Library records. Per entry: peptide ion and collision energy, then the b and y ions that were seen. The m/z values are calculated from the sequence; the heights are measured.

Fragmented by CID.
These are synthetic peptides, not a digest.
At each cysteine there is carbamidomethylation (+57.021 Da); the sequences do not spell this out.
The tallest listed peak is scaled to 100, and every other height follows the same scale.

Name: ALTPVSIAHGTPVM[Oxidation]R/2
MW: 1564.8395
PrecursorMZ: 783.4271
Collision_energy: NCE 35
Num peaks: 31
286.176 5 b3
322.154 1 y2
407.205 1 y7 2+
445.758 1 b9 2+
482.297 2 b5
499.266 1 y9 2+
518.276 25 y4
542.782 8 y10 2+
569.329 3 b6
573.319 2 b12 2+
592.316 1 y11 2+
619.323 11 y5
640.843 100 y12 2+
676.345 41 y6
682.413 17 b7
691.366 30 y13 2+
696.371 3 b14 2+
753.451 8 b8
813.404 38 y7
884.441 36 y8
890.509 26 b9
947.531 26 b10
997.525 7 y9
1048.579 20 b11
1084.557 14 y10
1145.631 1 b12
1183.625 7 y11
1244.700 2 b13
1280.678 12 y12
1381.726 2 y13
1391.735 6 b14

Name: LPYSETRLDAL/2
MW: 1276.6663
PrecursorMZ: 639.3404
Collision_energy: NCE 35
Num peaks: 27
203.139 2 y2
211.144 4 b2
294.179 1 y5 2+
318.166 1 y3
374.207 5 b3
409.224 1 y7 2+
424.219 2 b7 2+
431.250 2 y4
452.740 1 y8 2+
461.239 2 b4
480.761 2 b8 2+
534.272 8 y9 2+
538.275 23 b9 2+
573.793 44 b10 2+
582.798 100 y10 2+
587.351 6 y5
590.282 6 b5
688.399 16 y6
691.330 1 b6
817.441 12 y7
847.431 5 b7
904.473 31 y8
960.515 4 b8
1067.537 26 y9
1075.542 7 b9
1146.579 3 b10
1164.589 4 y10

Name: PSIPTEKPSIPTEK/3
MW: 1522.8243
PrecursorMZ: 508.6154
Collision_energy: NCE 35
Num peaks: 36
147.113 1 y1
185.092 7 b2
189.105 1 y3 2+
237.632 1 y4 2+
276.155 1 y2
294.174 1 y5 2+
298.176 6 b3
377.203 2 y3
377.211 2 b7 2+
386.216 19 y7 2+
395.229 1 b4
450.263 3 y8 2+
469.253 1 b9 2+
474.256 7 y4
496.277 4 b5
514.785 1 y9 2+
525.795 1 b10 2+
565.309 2 y10 2+
574.322 1 b11 2+
587.340 1 y5
613.835 100 y11 2+
624.845 1 b12 2+
625.319 7 b6
670.377 24 y12 2+
674.372 3 y6
689.367 1 b13 2+
713.893 24 y13 2+
753.414 8 b7
771.425 24 y7
850.467 1 b8
899.520 1 y8
937.499 1 b9
1028.562 1 y9
1050.583 1 b10
1129.610 1 y10
1226.663 1 y11

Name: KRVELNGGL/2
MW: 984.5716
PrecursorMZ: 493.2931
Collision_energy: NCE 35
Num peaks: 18
132.102 1 y1
189.123 19 y2
246.145 22 y3
257.161 2 b4 2+
285.203 25 b2
370.724 50 b6 2+
384.272 14 b3
399.235 35 b7 2+
427.746 97 b8 2+
473.272 16 y5
513.314 90 b4
602.314 4 y6
626.398 100 b5
701.383 11 y7
740.441 98 b6
797.463 31 b7
854.484 35 b8
857.484 22 y8

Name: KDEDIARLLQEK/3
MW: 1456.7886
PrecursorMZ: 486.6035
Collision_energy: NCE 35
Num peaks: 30
147.113 3 y1
244.129 1 b2
259.153 1 y4 2+
276.155 3 y2
301.145 1 b5 2+
315.695 1 y5 2+
373.172 2 b3
393.745 1 y6 2+
404.214 2 y3
414.714 1 b7 2+
429.264 2 y7 2+
471.256 8 b8 2+
485.806 4 y8 2+
517.298 1 y4
527.798 3 b9 2+
543.319 6 y9 2+
591.828 3 b10 2+
601.283 1 b5
607.841 20 y10 2+
630.382 2 y5
656.349 18 b11 2+
665.354 100 y11 2+
672.320 1 b6
786.483 1 y6
828.421 1 b7
857.520 1 y7
941.505 1 b8
1054.589 1 b9
1085.631 1 y9
1182.648 1 b10